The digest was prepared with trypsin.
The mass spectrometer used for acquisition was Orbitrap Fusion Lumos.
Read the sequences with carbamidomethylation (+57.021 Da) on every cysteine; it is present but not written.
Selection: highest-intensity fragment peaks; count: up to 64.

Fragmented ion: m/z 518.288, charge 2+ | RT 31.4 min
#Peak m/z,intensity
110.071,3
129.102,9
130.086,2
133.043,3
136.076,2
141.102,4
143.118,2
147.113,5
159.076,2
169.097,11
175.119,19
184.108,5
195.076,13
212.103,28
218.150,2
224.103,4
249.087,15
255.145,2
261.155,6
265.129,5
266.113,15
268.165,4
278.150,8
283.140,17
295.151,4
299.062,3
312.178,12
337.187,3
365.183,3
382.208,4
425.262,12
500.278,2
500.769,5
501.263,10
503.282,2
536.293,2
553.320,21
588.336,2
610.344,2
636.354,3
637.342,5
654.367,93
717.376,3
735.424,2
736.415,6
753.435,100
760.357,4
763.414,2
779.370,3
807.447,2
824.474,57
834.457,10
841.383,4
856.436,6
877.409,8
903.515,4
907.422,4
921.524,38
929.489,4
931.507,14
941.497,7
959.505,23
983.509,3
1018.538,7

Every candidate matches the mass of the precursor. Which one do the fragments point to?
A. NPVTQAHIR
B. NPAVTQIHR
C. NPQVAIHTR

B. The b and y ions that match come to 5 for A, 11 for B and 4 for C.

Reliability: 99%
Explained peaks: 110.071 is immonium H; 141.102 is internal PA-28; 169.097 is internal PA; 175.119 is y1; 184.108 is a2; 195.076 is b2-17; 212.103 is b2; 255.145 is a3; 265.129 is b3-18; 266.113 is b3-17; 268.165 is internal PAV; 283.140 is b3; 295.151 is y2-17; 312.178 is y2; 365.183 is b4-17; 382.208 is b4; 425.262 is y3; 536.293 is y4-17; 553.320 is y4; 636.354 is y5-18; 637.342 is y5-17; 654.367 is y5; 735.424 is y6-18; 736.415 is y6-17; 753.435 is y6; 807.447 is y7-17; 824.474 is y7; 903.515 is y8-18; 921.524 is y8